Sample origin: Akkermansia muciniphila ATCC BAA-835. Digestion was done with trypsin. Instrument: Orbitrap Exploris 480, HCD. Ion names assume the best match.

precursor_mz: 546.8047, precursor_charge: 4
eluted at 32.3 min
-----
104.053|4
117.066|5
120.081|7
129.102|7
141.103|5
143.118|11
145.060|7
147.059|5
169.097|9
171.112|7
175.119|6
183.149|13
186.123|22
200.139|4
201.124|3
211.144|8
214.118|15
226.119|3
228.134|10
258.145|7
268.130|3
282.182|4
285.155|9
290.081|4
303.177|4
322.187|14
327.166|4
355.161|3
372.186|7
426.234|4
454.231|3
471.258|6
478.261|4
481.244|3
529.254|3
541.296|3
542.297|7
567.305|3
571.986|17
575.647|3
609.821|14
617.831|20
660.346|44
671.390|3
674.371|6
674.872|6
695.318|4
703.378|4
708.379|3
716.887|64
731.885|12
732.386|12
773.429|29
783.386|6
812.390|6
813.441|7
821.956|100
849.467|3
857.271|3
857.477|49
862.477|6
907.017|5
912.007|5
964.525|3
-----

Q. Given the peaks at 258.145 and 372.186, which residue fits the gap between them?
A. Difference 114.041, in line with asparagine (N) (residue mass 114.043).

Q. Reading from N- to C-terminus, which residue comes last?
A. Arginine (R).

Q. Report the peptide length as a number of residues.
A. Residue count: 19.

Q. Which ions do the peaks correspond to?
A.
y1 +R	175.119
y2 +F	322.187
y3++ +E	226.119
y6 +PYT	812.390
y8++ +RL	541.296
y9++ +H	609.821
y10++ +T	660.346
y11++ +I	716.887
y11+++	478.261
y12++ +I	773.429
y13++ +P	821.956
y14++ +A	857.477
y14+++	571.986
y15++ +V	907.017
b2 +SG	145.060
b3 +L	258.145
b4 +N	372.186
b5 +V	471.258
b6 +A	542.297
y4-NH3++	268.130
y11-NH3++	708.379
y13-NH3++	813.441
b4-NH3	355.161
b5-NH3	454.231
a2	117.066
internal-AP-CO	141.103
internal-GL-CO	143.118
internal-AP	169.097
internal-GL	171.112
internal-PI-CO	183.149
internal-NV-CO	186.123
internal-LN-CO	200.139
internal-PI	211.144
internal-NV	214.118
internal-LN	228.134
internal-API	282.182
internal-GLN	285.155
imm(F)	120.081

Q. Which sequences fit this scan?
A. SGLNVAPIITHRLPYTEFR - confident

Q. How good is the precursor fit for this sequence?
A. Computed m/z 546.8036, giving +2.1 ppm error.

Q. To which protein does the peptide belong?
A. L-threonine 3-dehydrogenase (tdh, B2UMC7), residues 307 to 325.